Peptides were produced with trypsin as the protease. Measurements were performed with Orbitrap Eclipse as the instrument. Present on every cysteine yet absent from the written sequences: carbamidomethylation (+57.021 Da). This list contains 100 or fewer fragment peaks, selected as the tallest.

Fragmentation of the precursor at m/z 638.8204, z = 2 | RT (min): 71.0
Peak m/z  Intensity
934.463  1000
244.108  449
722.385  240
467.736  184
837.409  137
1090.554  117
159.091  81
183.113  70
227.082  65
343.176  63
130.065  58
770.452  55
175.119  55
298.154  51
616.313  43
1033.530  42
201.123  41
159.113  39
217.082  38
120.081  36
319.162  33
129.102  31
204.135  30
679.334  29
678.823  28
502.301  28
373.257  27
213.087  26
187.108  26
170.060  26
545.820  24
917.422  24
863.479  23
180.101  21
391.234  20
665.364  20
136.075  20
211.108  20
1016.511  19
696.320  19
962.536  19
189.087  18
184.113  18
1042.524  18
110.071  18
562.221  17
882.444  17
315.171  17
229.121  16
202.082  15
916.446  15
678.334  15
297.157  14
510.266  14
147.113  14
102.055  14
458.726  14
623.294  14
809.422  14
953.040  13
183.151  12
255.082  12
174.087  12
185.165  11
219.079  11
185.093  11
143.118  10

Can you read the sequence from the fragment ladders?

With a charge of 2+, the precursor at m/z 638.8204 amounts to 1275.626 Da as a neutral molecule.

Reading from the C-terminal end, the y series starts at water plus a proton (19.018):
y1 175.119: +156.101 = R
y3 373.257: +198.138 = possibly V + V
y4 502.301: +129.044 = E
y5 665.364: +163.063 = Y
y6 722.385: +57.021 = G
y7 837.409: +115.024 = D
y8 934.463: +97.054 = P
y9 1033.530: +99.067 = V
y10 1090.554: +57.024 = G
Final y -> MH+: 186.08 = W

b ions in order from the N-terminus, measured from a proton (1.007):
b2 244.108: +243.101 = tentatively D + Q, or E + N, or G + W, order unknown
b3 343.176: +99.068 = V

From these steps alone: WGVPDGYE{198.138}R.

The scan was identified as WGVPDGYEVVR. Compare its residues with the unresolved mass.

- VV: calculated 198.137, observed 198.138
The whole peptide comes to 1275.625 Da, against 1275.626 measured.

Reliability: near certain
Fragment annotation: 175.119 [y1]; 373.257 [y3]; 502.301 [y4]; 665.364 [y5]; 722.385 [y6]; 837.409 [y7]; 934.463 [y8]; 467.736 [y8++]; 1033.530 [y9]; 1090.554 [y10]; 244.108 [b2]; 343.176 [b3]; 916.446 [y8-H2O]; 458.726 [y8-H2O++]; 1016.511 [y9-NH3]; 185.093 [int(PD-CO)]; 201.123 [int(EV-CO)]; 211.108 [int(EV-H2O)]; 213.087 [int(PD)]; 229.121 [int(EV)]; 102.055 [imm E]; 136.075 [imm Y]; 159.091 [imm W]